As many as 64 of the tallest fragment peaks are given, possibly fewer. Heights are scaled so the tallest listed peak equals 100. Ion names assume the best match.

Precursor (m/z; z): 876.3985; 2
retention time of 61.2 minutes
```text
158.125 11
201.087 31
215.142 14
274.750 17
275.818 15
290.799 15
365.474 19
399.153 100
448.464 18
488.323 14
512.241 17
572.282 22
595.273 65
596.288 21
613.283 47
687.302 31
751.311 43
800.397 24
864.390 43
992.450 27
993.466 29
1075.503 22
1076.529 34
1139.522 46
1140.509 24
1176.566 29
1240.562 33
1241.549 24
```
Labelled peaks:
AE internal	201.087
LT internal	215.142
b4	399.153
b5	512.241
y5-CH4SO	572.282
b6-H2O	595.273
b6	613.283
y6	751.311
y7-CH4SO	800.397
y7	864.390
y8	992.450
y9	1139.522
y10-CH4SO	1176.566
y10	1240.562
Suggested sequence: (pyro)-QSAELTFQLDQM(ox)ADR (0.90)
Modifications: cyclisation to pyroglutamate on the N-terminus and oxidation on M12 | Theoretical neutral mass: 1750.7832 Da | Precursor mass error: -0.4 ppm | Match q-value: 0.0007 | Source protein: Paramyosin (MEDL_24660, A0A8S3RM96) | Organism: Mytilus edulis | Residues whose order the peaks leave open: Q1-E4, D10-R15

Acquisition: The sample analysed here came from Mytilus edulis. The study examines a histidine-rich mussel foot protein (mefp-12) and its role in zinc-dependent assembly and curing of mussel adhesive plaques. Gel bands of mussel glue proteins were analysed by proteomics to identify proteins. The proteins underwent trypsin digestion. The experiment used Orbitrap Fusion as its mass spectrometer.